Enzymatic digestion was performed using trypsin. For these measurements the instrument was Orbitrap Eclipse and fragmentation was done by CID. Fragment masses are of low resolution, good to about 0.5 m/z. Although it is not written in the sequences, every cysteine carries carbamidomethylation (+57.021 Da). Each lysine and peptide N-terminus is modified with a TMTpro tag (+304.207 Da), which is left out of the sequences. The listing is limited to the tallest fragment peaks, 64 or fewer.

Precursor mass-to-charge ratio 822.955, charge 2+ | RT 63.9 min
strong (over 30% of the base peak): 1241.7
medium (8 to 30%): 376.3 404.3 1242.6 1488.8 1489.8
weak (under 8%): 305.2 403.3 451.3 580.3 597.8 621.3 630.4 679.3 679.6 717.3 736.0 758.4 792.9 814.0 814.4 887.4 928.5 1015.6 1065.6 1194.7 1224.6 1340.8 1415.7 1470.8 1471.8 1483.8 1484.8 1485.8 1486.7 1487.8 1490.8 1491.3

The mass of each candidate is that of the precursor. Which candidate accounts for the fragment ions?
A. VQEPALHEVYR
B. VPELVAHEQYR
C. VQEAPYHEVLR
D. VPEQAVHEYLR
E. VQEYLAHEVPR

D, i.e. VPEQAVHEYLR. b and y ions matched: 7 for A, 8 for B, 6 for C, 17 for D and 5 for E.

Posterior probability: 99%
Fragment annotation:
376.3,a1+
404.3,b1+
451.3,y3+
580.3,y4+
597.8,b8++
630.4,b3+
736.0,b10++
758.4,b4+
814.0,precursor-H2O++
887.4,y7+
928.5,b6+
1015.6,y8+
1065.6,b7+
1194.7,b8+
1224.6,y10-NH3+
1241.7,y10+
1242.6,y10+ isotope
1340.8,b9-NH3+
1470.8,b10+
1471.8,b10+ isotope